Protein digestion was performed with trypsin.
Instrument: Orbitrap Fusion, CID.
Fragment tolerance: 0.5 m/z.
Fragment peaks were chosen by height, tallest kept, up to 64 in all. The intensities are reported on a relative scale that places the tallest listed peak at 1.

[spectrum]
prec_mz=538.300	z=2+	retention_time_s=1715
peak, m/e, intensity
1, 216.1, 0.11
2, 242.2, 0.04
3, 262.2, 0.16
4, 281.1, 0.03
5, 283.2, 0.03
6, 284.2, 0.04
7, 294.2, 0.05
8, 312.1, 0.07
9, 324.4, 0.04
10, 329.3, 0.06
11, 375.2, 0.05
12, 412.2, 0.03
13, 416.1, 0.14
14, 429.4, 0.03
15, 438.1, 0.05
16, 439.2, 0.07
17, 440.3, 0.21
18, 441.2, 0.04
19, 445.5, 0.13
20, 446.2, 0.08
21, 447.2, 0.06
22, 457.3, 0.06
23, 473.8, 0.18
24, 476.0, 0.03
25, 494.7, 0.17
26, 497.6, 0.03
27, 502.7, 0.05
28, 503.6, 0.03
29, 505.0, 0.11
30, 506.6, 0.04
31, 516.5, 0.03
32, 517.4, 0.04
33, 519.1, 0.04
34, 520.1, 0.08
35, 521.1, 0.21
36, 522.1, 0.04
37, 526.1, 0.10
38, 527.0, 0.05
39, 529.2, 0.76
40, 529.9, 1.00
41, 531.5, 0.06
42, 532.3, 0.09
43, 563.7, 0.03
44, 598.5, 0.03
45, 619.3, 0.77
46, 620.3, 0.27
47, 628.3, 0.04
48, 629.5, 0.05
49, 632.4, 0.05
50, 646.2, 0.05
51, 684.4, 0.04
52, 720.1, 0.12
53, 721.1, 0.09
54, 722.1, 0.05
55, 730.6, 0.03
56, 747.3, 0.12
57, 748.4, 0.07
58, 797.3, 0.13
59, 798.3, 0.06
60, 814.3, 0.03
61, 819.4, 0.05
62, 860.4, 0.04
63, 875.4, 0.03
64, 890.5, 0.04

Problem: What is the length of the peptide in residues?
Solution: 9 residues in total.

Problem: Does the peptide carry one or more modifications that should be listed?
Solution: The answer is no.

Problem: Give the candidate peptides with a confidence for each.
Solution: QSIQPFISR
Estimated probability: 99%
Other contenders: none close

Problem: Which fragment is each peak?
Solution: 216.1 [b2]; 262.2 [y2]; 312.1 [b3-NH3]; 329.3 [b3]; 375.2 [y3]; 439.2 [b4-H2O]; 440.3 [b4-NH3]; 441.2 [b4-NH3+i]; 457.3 [b4]; 529.2 [precursor-H2O^2]; 619.3 [y5]; 620.3 [y5+i]; 747.3 [y6]; 748.4 [y6+i]; 797.3 [b7-NH3]; 798.3 [b7-NH3+i]; 814.3 [b7]; 860.4 [y7]

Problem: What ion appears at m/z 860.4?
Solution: The signal at m/z 860.4 is annotated y7: the last 7 residues (IQPFISR), charge 1+.